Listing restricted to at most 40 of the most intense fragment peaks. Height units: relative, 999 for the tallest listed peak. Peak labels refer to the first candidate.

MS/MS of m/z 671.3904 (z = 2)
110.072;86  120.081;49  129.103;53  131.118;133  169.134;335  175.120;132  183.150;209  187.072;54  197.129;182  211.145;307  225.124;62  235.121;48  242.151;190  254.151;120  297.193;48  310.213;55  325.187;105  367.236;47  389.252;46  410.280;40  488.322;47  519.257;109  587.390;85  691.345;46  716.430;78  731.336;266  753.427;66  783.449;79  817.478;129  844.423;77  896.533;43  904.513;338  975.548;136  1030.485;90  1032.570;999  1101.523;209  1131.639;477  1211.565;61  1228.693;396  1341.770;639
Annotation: 1032.570 = y10; 1341.770 = p; 1131.639 = y11; 1228.693 = y12; 904.513 = y8; 169.134 = internal PV-CO; 211.145 = b2; 183.150 = a2; 197.129 = internal PV; 975.548 = y9; 175.120 = y1; 817.478 = y7; 254.151 = internal PVG; 325.187 = internal PVGA; 587.390 = y5; 716.430 = y6; 310.213 = b3; 367.236 = b4; 488.322 = y4; 389.252 = y3
Best candidate: LPVGASTEVVTLR
P(correct): 0.99
Mods: none; Monoisotopic mass: 1340.7664 Da; Explained intensity: 73%; Bonds covered: 11 of 12; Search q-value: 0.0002; Source protein: Threonine synthase (thrC2, A0ABY3YYI6); Location: 22-34; Neutral mass: 1340.766 Da; Order not shown by the fragments: T11-L12

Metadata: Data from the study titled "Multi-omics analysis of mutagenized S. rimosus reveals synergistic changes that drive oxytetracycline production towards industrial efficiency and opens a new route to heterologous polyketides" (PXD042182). Organism(s): Streptomyces rimosus subsp. rimosus. The sample: material: cells. Protease: trypsin. Spectra were acquired on Q Exactive HF. Where isotope peaks gave a fragment's charge, it was converted to its singly charged m/z.